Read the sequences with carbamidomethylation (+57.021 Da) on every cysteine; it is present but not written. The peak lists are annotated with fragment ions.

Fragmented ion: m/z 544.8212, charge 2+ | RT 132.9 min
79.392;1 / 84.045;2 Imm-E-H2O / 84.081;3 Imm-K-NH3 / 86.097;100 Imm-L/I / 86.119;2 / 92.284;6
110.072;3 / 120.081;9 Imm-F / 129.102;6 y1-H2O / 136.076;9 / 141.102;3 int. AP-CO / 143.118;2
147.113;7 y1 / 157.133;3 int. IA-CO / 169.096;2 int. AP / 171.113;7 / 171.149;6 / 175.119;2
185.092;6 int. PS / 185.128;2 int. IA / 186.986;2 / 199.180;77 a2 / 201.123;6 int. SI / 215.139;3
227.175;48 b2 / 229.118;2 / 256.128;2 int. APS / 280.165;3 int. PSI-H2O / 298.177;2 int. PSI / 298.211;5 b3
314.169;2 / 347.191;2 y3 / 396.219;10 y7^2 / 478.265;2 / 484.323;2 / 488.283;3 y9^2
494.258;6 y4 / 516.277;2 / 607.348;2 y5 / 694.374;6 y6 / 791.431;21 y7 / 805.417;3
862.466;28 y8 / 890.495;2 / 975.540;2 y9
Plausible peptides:
  LIAPSIFAEK, 0.99
Mods: none | Molecular formula: C52H85N11O14 | Precursor error: +0.1 ppm | Cleavages seen: 8 of 9 | Neutral mass: 1087.628 Da

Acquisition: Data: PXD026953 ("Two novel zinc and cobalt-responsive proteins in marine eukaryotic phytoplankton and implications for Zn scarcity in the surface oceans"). Conditions of this sample: organism: Thalassiosira pseudonana; strain: CCMP1335; material: whole cells; treatment: zinc added (no cobalt); time: log phase; medium: EDTA-buffered trace metal seawater medium. Protease: trypsin. MS instrument: Q Exactive.